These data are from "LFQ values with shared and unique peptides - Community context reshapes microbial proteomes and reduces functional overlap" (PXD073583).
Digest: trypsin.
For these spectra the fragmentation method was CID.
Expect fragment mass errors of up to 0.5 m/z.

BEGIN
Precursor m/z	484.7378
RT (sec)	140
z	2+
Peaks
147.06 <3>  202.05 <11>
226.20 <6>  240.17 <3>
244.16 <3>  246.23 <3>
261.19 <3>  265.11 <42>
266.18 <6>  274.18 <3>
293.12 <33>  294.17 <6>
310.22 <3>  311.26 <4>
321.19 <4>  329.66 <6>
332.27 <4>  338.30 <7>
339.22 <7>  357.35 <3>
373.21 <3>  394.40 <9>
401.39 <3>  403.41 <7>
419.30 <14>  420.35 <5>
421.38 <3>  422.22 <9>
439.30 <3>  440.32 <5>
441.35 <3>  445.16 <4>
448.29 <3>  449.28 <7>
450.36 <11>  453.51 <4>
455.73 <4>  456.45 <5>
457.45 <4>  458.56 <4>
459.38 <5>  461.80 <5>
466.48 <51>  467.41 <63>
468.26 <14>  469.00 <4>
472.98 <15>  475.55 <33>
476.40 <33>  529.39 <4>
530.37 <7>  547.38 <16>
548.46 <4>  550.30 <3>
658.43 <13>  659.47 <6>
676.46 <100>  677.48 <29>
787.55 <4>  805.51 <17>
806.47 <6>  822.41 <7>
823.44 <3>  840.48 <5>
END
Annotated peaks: 147.06 y(1) +K; 332.27 y(3) +GK; 419.30 y(4) +S; 547.38 y(5) +Q; 676.46 y(6) +E; 805.51 y(7) +E; 293.12 b(2) +YE; 422.22 b(3) +E; 550.30 b(4) +Q; 822.41 b(7) +SGK; 401.39 y(4)-H2O; 529.39 y(5)-H2O; 530.37 y(5)-NH3; 658.43 y(6)-H2O; 265.11 a(2); 394.40 y(7)-H2O++ or a(3); 475.55 prec-H2O++; 420.35 y(4) isotope; 548.46 y(5) isotope; 677.48 y(6) isotope; 806.47 y(7) isotope; 823.44 b(7) isotope
Peptide: YEEQSGKK (99%)
PTMs: none | Formula: C41H65N11O16 | Calculated mass: 967.4611 Da | Intensity explained: 51% | Cleavages seen: 6 of 7 | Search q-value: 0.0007 | From protein: Arginine--tRNA ligase (argS, A0A1M5ZLJ9) | Residues: 485-492 | Organism: Butyrivibrio fibrisolvens | Observed mass: 967.461 Da